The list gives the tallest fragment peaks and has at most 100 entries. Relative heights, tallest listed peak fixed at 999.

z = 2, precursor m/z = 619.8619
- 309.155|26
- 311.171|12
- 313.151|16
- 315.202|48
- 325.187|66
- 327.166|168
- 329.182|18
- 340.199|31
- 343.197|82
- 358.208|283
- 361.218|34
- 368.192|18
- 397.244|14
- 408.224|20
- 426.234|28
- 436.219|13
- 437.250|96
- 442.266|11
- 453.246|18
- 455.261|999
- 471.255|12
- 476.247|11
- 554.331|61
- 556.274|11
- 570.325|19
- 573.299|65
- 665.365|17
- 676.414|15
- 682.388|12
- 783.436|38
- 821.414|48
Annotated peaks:
| m/z | ion |
|---|---|
| 309.155 | PPGG internal |
| 311.171 | TQV-H2O internal |
| 315.202 | a4 |
| 325.187 | b4-H2O |
| 329.182 | TQV internal |
| 340.199 | y4-H2O |
| 343.197 | b4 |
| 358.208 | y4 |
| 426.234 | TQVP internal |
| 442.266 | LTQV internal |
| 455.261 | y5 |
| 554.331 | y6 |
| 665.365 | y7-NH3 |
| 682.388 | y7 |
| 783.436 | y8 |
Best candidate: ITGALTQVPPGGK - very strong, 99%
Molecular formula: C55H95N15O17
Calculated monoisotopic mass: 1237.7030 Da
Precursor mass error: +5.0 ppm
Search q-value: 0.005
Observed mass: 1237.709 Da
Termini: one end was not made by the enzyme
Order not shown by the fragments: I1-A4, P10-K13

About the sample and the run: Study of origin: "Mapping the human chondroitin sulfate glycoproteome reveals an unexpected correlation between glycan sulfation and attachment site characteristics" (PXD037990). Experimental condition: organism: Homo sapiens; material: urine; clinical group: healthy; extract: strong anion exchange enriched chondroitin sulfate glycopeptides. Digested with trypsin. Acquisition details: instrument Orbitrap Fusion, fragmentation HCD.